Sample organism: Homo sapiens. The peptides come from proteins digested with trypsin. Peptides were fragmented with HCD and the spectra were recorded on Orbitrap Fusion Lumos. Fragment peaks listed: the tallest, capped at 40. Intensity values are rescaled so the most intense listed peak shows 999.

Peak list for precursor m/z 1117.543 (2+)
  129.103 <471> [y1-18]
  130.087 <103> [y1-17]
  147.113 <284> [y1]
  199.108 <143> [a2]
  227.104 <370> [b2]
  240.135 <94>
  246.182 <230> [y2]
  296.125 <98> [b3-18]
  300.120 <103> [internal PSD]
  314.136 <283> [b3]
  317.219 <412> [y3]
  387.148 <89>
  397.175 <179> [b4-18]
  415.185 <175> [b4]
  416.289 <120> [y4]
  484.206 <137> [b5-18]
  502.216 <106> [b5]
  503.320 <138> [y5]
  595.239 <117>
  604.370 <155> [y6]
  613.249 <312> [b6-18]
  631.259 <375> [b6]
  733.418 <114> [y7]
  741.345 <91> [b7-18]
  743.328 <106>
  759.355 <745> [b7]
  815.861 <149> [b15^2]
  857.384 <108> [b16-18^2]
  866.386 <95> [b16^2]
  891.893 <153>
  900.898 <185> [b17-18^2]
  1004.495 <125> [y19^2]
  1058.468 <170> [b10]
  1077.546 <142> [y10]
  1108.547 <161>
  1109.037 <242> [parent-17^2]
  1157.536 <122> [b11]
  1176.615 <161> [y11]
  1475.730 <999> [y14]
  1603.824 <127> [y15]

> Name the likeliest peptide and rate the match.
PESTSEKPSDVNTEETSVAVK (0.99)

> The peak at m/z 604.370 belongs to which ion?
At m/z 604.370 the ion is y6, which denotes the last 6 residues (TSVAVK), charge 1+.

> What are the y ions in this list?
y1, y2, y3, y4, y5, y6, y7, y10, y11, y14, y15 and y19.

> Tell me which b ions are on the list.
b2, b3, b4, b5, b6, b7, b10, b11, b15 and b16.